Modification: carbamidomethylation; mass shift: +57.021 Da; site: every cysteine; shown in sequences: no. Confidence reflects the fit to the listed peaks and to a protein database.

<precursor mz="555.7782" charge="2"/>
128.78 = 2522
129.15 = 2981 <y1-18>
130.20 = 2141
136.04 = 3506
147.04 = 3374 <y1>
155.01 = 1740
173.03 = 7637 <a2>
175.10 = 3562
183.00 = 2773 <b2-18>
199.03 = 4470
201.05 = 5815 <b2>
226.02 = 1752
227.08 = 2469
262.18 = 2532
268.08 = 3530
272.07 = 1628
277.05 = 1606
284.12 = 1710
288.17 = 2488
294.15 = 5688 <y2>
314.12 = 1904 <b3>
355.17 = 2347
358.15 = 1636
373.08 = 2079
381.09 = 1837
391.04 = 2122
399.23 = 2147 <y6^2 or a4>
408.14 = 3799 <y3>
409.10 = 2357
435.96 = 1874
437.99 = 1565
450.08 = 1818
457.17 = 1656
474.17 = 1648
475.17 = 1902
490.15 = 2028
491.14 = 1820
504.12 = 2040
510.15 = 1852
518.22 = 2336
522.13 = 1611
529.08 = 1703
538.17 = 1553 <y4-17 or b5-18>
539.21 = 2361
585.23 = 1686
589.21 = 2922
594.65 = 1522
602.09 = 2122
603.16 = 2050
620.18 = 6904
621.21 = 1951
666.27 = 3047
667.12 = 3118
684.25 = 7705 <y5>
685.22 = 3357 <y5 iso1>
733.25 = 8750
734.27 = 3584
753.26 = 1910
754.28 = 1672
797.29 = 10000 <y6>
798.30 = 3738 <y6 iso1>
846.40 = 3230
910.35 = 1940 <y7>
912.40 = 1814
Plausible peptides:
1) EAIIEM(+15.99)NFK: 99%
Modified residues: oxidation on M6; Formula: C49H79N11O16S; Explained intensity: 35%; Observed mass: 1109.542 Da; Order not fixed by the main ion series: E1-A2, E5-M6

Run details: Origin (species): Trichodesmium erythraeum IMS101. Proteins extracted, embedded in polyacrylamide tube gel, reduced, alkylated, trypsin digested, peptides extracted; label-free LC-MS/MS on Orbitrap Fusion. Conditions of this sample: strain: IMS101. For digestion, trypsin was used. Acquisition was done on Orbitrap Fusion. Low-resolution MS/MS; allow 0.5 m/z on fragment masses.